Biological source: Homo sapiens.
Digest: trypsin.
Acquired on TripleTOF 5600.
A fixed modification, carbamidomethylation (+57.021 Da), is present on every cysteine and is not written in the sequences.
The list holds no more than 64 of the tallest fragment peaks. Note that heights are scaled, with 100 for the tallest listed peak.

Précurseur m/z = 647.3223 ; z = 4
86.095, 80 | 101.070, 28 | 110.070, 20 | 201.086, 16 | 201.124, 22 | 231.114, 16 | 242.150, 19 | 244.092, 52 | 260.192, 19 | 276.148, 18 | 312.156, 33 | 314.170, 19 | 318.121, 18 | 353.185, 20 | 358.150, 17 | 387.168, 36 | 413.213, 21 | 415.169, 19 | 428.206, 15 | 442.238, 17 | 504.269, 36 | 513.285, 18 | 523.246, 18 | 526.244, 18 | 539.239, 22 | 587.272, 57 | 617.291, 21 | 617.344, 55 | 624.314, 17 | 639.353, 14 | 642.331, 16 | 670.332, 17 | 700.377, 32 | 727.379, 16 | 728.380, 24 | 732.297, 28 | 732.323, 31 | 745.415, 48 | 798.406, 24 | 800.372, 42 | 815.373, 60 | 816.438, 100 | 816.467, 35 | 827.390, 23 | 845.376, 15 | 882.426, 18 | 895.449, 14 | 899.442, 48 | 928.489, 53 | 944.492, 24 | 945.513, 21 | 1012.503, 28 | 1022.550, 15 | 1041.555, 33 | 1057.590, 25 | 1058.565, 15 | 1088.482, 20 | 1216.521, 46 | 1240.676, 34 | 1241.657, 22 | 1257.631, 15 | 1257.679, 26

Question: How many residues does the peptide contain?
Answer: Length: 23 residues.

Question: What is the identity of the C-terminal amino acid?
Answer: It is lysine (K).

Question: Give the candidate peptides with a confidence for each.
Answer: LDGETTDLQDQIAELQAQIDELK
Match probability: 99%
Close rivals: none found

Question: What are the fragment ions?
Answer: 86.095 [immonium L/I], 101.070 [immonium Q], 201.124 [a2], 260.192 [y2], 314.170 [int IAE], 504.269 [y4], 617.344 [y5], 727.379 [y6-H2O], 728.380 [y6-NH3], 732.297 [b7], 745.415 [y6], 798.406 [y14-H2O++], 816.438 [y7], 827.390 [b8-H2O], 845.376 [b8], 944.492 [y8], 1057.590 [y9], 1088.482 [b10], 1216.521 [b11], 1257.679 [y11]

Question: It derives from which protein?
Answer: Myosin-10 (MYH10, P35580), residues 1060 to 1082.

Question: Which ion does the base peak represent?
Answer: The peak at m/z 816.438 is y7: the last 7 residues (AQIDELK), charge 1+.

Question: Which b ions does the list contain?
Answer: b7, b8, b10 and b11.